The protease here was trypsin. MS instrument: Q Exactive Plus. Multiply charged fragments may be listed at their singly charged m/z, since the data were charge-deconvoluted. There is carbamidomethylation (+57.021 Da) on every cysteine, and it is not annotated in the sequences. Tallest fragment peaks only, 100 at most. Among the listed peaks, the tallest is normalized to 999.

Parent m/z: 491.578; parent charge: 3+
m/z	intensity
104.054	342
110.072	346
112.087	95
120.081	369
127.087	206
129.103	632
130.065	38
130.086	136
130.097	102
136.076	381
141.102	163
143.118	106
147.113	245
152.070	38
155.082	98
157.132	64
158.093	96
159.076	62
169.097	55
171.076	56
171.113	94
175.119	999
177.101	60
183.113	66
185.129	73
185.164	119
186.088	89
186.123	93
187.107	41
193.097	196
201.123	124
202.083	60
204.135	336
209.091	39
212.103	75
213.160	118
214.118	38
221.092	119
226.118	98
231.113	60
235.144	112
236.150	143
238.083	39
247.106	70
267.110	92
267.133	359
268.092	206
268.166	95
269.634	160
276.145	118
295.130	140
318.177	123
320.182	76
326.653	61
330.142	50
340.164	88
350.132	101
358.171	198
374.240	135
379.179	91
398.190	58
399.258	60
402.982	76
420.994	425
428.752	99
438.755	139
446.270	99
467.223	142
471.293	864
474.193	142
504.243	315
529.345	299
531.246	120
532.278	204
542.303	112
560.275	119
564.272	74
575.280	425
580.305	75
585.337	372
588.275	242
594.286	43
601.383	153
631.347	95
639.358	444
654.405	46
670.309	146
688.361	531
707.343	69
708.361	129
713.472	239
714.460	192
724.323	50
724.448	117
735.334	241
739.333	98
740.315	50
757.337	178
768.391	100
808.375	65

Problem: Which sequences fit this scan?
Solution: KNDPTNSMNPGIGK
Posterior probability: 0.99
Alternatives: none found

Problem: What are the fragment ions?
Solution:
ion	m/z
y1	147.113
y2	204.135
y4	374.240
y5	471.293
y5++	236.150
y6	585.337
b3	358.171
b6	670.309
b7++	379.179
y1-H2O	129.103
y1-NH3	130.086
y2-H2O	186.123
y2-NH3	187.107
b2-NH3	226.118
b3-H2O	340.164
b3-NH3++	171.076
b5-H2O++	269.634
b6-H2O++	326.653
b7-H2O	739.333
b7-NH3	740.315
int PGI	268.166
imm(M)	104.054

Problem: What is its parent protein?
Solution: Quinone-dependent D-lactate dehydrogenase (dld, A0ABD0BRJ8), residues 547 to 560; the same sequence is also encoded elsewhere (other genes: 1).